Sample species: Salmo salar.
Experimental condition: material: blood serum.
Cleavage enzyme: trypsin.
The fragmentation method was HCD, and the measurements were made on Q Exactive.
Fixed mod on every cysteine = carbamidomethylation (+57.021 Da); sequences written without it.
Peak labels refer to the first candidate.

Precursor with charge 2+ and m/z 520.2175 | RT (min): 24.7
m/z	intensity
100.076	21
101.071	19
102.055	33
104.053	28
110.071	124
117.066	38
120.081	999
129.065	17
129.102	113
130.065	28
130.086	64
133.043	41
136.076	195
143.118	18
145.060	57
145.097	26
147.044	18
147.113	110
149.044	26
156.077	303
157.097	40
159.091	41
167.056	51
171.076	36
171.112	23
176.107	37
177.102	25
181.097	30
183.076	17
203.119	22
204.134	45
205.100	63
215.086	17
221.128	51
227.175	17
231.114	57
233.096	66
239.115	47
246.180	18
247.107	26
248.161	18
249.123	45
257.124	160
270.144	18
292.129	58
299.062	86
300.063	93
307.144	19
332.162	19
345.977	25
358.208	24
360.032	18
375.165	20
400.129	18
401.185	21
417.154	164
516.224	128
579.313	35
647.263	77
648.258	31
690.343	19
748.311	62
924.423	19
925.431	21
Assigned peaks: imm. M = 104.053; imm. H = 110.071; a2 = 117.066; imm. F = 120.081; imm. C(cam) = 133.043; b2 = 145.060; y1 = 156.077; int MV-CO = 203.119; int TM-CO = 205.100; int TM-H2O = 215.086; int FT-CO = 221.128; int MV = 231.114; int TM = 233.096; y2-H2O = 239.115; int FT = 249.123; y2 = 257.124; b3 = 292.129; int TMV = 332.162; b4-H2O = 375.165; y3 = 417.154; y4 = 516.224; y5 = 647.263; y6 = 748.311
Putative peptide: SGFTMVCTH (prob. 99%)
Molecular formula: C43H66N12O14S2
Theoretical neutral mass: 1038.4263 Da
Explained intensity: 63%
Observed mass: 1038.420 Da